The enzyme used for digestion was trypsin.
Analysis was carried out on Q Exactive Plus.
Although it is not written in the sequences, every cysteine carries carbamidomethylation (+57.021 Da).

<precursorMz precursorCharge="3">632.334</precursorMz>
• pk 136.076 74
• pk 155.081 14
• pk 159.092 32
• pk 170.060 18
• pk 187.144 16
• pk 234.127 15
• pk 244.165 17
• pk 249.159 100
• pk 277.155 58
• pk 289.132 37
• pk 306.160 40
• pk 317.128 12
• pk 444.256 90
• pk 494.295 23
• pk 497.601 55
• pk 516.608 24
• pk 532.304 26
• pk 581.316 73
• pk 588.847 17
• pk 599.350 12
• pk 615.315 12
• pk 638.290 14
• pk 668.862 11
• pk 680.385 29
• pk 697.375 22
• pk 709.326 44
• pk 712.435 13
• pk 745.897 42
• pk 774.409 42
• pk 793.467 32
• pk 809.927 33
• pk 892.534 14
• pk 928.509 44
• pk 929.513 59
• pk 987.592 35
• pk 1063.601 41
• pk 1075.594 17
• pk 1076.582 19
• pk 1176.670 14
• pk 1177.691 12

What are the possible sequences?
LYAGPGCIGNVLVHPTAR
Assignment confidence: almost certain

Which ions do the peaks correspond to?
imm. Y 136.076
int. GP 155.081
a2 249.159
b2 277.155
y4 444.256
y15+++ 516.608
y10++ 532.304
y5 581.316
y11++ 588.847
y12++ 668.862
y6 680.385
y13++ 697.375
y14++ 745.897
y15++ 774.409
y7 793.467
y16++ 809.927
y8 892.534
y10 1063.601